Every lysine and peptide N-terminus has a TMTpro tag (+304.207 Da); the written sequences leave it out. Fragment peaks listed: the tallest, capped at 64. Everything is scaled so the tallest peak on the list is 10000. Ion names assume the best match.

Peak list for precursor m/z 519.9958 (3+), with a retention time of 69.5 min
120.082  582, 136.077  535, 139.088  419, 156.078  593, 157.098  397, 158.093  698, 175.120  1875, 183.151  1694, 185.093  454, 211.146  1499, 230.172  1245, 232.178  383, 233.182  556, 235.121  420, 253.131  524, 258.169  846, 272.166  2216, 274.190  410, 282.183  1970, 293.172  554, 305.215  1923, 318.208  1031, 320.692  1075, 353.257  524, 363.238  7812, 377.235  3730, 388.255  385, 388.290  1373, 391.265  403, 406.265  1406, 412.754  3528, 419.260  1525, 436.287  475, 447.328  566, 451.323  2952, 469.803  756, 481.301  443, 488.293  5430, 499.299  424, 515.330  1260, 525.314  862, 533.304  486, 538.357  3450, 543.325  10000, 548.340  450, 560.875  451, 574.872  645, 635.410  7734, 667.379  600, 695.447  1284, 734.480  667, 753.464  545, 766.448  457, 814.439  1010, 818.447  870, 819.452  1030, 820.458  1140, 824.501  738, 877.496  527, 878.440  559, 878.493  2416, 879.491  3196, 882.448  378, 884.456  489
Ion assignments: 157.098 (internal PS-CO); 183.151 (internal PL-CO); 185.093 (internal PS); 211.146 (internal PL); 235.121 (internal HP); 272.166 (b2++); 282.183 (internal PLA); 305.215 (intact tag); 318.208 (y3++); 320.692 (b3++); 377.235 (b4++); 406.265 (b1); 412.754 (b5++); 451.323 (y1); 515.330 (a2); 525.314 (b2-H2O); 538.357 (y2); 543.325 (b2); 635.410 (y3); 734.480 (y4); 753.464 (b4); 824.501 (b5)
Likeliest peptide: THPLAVPSK
Confidence in the match: 0.99
Modified residues: only the fixed ones | Calculated mass: 1556.9536 Da | Precursor mass error: +7.7 ppm | Bond coverage: 8 of 8 | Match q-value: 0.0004 | Source protein: Methyl-CpG-binding domain protein 1 (Mbd1, Q9Z2E2) | Location: 76-84 | Residues whose order the peaks leave open: none

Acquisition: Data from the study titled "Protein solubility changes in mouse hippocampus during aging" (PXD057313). The sample derives from Mus musculus. Conditions of this sample: run type: fraction series; material: hippocampus; fraction: 7. Proteolysis: trypsin. For these measurements the instrument was Orbitrap Exploris 480 and fragmentation was done by HCD.